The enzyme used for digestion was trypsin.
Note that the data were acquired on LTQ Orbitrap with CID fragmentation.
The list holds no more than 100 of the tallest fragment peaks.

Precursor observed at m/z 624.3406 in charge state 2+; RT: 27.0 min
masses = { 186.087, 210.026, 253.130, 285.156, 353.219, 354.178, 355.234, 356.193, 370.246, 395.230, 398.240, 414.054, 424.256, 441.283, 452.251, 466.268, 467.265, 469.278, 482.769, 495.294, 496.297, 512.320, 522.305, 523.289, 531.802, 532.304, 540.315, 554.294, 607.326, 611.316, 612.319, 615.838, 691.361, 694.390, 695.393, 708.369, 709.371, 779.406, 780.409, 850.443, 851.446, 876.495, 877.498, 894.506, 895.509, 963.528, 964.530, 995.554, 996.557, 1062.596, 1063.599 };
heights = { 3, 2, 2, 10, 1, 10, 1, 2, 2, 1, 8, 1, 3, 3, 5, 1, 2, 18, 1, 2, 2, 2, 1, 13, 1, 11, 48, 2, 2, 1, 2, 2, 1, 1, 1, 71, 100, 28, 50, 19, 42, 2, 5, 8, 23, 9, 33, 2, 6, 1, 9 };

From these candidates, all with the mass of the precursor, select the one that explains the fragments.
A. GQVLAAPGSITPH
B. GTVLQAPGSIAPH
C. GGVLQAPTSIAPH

Answer: A (GQVLAAPGSITPH).

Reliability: 0.99
Fragment matches:
y(2) 253.130
y(3) 354.178
y(4) 467.265
y(5) 554.294
y(6) 611.316
y(7) 708.369
y(8) 779.406
y(9) 850.443
y(10) 963.528
y(11) 1062.596
y(11)^2 531.802
b(2) 186.087
b(3) 285.156
b(4) 398.240
b(5) 469.278
b(6) 540.315
b(8) 694.390
b(10) 894.506
b(11) 995.554
b(5)-NH3 452.251
b(6)-H2O 522.305
b(6)-NH3 523.289
b(10)-H2O 876.495
a(4) 370.246
a(5) 441.283
a(6) 512.320
int LAAP 353.219
int VLAA 355.234